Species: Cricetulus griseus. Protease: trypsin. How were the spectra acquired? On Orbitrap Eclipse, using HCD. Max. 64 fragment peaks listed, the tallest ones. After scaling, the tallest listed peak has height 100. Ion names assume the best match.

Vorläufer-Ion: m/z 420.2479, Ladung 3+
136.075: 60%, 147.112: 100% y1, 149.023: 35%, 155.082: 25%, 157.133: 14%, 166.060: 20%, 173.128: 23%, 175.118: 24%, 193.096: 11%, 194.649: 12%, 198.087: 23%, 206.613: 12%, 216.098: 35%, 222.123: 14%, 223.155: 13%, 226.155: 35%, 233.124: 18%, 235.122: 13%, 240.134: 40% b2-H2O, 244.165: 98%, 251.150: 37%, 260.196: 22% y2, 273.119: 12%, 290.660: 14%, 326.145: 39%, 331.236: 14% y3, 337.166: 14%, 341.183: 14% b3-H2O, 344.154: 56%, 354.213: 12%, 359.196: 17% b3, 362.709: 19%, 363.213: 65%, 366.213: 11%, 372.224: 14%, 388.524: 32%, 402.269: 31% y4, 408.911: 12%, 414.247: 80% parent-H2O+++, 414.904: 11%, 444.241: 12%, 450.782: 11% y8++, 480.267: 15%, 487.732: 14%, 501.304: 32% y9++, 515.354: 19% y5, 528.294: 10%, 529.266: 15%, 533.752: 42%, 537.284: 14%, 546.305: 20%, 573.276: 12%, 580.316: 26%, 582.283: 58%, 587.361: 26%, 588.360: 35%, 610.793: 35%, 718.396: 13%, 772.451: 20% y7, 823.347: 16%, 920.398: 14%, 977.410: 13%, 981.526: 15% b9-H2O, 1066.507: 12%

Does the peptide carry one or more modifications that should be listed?
The answer is no.

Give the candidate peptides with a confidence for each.
- EKTKEQLAALK [99%]

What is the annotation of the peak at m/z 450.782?
m/z 450.782 is due to y8++, that is, the last 8 residues (KEQLAALK), charge 2+.

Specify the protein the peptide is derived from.
ATPase inhibitor, mitochondrial (Atp5if1, G3H1Z3), residues 61 to 71.

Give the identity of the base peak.
You are looking at y1 at m/z 147.112, which corresponds to the last residue (K), charge 1+.

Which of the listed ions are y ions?
y1, y2, y3, y4, y5, y7, y8 and y9.